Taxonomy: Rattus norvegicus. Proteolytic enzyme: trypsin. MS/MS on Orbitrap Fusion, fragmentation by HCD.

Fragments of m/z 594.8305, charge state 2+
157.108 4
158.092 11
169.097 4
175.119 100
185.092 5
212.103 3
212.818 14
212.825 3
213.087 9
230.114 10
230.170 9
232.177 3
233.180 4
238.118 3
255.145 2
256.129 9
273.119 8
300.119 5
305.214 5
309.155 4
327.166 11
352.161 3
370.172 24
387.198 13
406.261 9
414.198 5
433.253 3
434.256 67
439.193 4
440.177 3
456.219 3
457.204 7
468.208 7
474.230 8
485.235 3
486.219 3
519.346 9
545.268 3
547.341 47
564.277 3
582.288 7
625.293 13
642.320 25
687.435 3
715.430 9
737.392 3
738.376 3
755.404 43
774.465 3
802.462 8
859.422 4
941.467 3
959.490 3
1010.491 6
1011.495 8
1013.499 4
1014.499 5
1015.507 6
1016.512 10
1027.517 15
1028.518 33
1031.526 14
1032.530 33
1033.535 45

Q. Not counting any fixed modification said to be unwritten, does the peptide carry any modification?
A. Yes, it has a TMTpro tag on the N-terminus.

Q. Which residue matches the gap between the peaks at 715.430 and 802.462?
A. Gap: 87.032 | Match: serine (S) | Residue mass: 87.032

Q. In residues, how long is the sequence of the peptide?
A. Peptide length = 8 residues.

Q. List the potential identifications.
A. [+304.2071]-EIPASPDR - very strong

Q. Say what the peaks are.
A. 157.108 (y1-H2O), 158.092 (y1-NH3), 169.097 (int. PA), 175.119 (y1), 185.092 (int. SP), 213.087 (int. PD), 238.118 (int. PAS-H2O), 256.129 (int. PAS), 273.119 (y2-NH3), 300.119 (int. SPD), 305.214 (whole tag), 370.172 (y3-NH3), 387.198 (y3), 406.261 (a1), 434.256 (b1), 456.219 (y4-H2O), 457.204 (y4-NH3), 468.208 (int. PASPD), 474.230 (y4), 519.346 (a2), 545.268 (y5), 547.341 (b2), 625.293 (y6-NH3), 642.320 (y6), 687.435 (a4), 715.430 (b4), 737.392 (y7-H2O), 738.376 (y7-NH3), 755.404 (y7), 774.465 (a5), 802.462 (b5)

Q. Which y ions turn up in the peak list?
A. y1, y3, y4, y5, y6 and y7.